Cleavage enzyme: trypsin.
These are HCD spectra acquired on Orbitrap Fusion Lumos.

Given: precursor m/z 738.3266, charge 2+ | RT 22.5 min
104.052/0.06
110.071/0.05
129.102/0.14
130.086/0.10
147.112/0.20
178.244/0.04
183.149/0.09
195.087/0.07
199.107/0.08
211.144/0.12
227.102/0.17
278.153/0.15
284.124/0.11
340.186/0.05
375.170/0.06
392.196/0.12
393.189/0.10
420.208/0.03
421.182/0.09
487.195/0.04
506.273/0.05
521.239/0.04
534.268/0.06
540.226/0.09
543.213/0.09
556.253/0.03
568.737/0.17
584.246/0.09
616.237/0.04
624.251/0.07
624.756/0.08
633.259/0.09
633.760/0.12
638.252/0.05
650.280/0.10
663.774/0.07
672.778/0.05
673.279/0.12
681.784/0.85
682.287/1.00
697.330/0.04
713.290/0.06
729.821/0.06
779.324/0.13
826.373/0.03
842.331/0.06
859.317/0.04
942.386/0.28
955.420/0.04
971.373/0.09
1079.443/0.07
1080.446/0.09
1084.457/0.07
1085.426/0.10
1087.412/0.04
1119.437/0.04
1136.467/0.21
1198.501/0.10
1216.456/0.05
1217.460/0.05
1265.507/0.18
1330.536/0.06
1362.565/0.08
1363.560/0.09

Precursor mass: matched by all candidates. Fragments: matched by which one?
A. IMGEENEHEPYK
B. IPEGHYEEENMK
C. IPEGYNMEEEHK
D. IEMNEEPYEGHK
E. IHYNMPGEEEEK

IPEGHYEEENMK, option B.

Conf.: firm, 99%
Marked peaks: 104.05 [immonium M] | 110.07 [immonium H] | 129.10 [y1-H2O] | 130.09 [y1-NH3] | 147.11 [y1] | 183.15 [a2] | 195.09 [internal-GH] | 199.11 [internal-PE-CO] | 211.14 [b2] | 227.10 [internal-PE] | 278.15 [y2] | 284.12 [internal-PEG] | 340.19 [b3] | 375.17 [y3-NH3] | 392.20 [y3] | 421.18 [internal-PEGH] | 487.20 [internal-EGHY] | 506.27 [a5] | 521.24 [y4] | 534.27 [b5] | 540.23 [y8(2+)] | 568.74 [y9(2+)] | 584.25 [internal-PEGHY] | 624.25 [y10-H2O(2+)] | 624.76 [y10-H2O(2+) isotope] | 633.26 [y10(2+)] | 633.76 [y10(2+) isotope] | 650.28 [y5] | 672.78 [y11-H2O(2+)] | 681.78 [y11(2+)] | 682.29 [y11(2+) isotope] | 697.33 [b6] | 713.29 [internal-PEGHYE] | 779.32 [y6] | 826.37 [b7] | 942.39 [y7] | 955.42 [b8] | 1079.44 [y8] | 1080.45 [y8 isotope] | 1084.46 [b9] | 1119.44 [y9-NH3] | 1136.47 [y9] | 1198.50 [b10] | 1265.51 [y10] | 1362.57 [y11] | 1363.56 [y11 isotope]